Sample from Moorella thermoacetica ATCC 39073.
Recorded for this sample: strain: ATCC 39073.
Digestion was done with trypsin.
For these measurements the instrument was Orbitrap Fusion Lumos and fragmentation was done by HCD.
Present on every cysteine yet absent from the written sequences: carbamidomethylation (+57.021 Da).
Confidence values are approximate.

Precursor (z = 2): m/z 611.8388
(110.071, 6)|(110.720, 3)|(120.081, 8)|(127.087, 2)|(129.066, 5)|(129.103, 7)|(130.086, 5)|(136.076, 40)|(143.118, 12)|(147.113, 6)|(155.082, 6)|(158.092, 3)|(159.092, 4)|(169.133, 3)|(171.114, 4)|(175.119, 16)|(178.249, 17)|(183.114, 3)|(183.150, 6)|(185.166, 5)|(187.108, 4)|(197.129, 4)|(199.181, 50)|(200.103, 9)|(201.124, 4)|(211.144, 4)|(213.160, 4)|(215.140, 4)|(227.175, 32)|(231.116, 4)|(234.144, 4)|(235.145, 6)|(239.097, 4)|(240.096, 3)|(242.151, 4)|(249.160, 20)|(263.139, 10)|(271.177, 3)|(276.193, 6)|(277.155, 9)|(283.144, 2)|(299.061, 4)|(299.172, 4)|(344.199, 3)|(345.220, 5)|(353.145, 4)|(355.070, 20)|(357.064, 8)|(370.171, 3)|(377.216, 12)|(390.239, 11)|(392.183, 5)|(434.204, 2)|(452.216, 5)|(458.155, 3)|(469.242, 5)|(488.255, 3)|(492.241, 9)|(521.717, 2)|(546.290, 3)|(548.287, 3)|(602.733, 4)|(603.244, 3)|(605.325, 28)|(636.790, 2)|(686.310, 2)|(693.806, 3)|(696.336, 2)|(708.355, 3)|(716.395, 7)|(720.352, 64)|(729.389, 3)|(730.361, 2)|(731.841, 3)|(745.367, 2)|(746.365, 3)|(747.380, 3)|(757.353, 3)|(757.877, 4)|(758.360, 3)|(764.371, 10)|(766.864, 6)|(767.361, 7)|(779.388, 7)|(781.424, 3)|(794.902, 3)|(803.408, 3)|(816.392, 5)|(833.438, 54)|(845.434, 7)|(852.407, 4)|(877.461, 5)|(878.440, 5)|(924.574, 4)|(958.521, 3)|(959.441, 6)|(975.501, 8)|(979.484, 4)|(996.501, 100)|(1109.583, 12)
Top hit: LLYLDLDTTR (99%)
Elemental formula: C55H91N13O18
Theoretical neutral mass: 1221.6605 Da
Mass error: +2.1 ppm
Intensity explained: 54%
Peak assignments:
136.076  Imm-Y
158.092  y1-NH3
175.119  y1
199.181  a2
227.175  b2
249.160  int. LY-CO
277.155  int. LY
377.216  y3
390.239  b3
392.183  int. YLD
492.241  y4
546.290  y9-H2O²⁺
605.325  y5
720.352  y6
833.438  y7
996.501  y8
1109.583  y9
Likely interfering peptide: HPLSSGGQILEGIIEER [z=3] - y6 716.395, b8 764.371, y7 845.434, y8 958.521